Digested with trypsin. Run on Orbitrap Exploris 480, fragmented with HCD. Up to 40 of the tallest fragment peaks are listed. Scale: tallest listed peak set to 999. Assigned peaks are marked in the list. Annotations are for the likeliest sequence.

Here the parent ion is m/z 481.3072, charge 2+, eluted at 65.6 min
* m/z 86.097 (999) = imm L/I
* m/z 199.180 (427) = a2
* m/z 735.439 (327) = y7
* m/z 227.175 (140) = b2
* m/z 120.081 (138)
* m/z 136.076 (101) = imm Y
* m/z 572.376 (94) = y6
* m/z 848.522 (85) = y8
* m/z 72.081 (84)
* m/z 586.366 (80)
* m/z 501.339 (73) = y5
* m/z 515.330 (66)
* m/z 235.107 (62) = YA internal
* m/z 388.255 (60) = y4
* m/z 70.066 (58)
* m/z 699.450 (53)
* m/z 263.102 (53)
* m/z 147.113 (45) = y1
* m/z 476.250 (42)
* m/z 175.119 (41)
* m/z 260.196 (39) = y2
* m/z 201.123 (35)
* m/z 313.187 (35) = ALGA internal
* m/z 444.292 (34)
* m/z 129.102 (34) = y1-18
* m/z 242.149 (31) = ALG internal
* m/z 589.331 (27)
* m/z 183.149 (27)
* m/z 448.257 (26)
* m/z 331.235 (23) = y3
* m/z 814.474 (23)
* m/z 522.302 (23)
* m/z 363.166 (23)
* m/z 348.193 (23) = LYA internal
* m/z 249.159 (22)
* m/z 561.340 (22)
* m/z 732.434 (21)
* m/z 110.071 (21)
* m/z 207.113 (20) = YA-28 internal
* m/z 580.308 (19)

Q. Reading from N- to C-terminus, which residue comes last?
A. Lysine, i.e. K.

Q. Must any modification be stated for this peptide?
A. Nope.

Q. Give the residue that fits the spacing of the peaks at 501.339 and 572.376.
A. Observed 71.037, residue mass 71.037, matched to alanine (A).

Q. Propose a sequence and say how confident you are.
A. ILYALGALK
Match confidence: 99%

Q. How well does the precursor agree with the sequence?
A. Calculation gives m/z 481.3077, hence an error of -1.0 ppm.

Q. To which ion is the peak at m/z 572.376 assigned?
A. At m/z 572.376: y6, corresponding to the last 6 residues (ALGALK), charge 1+.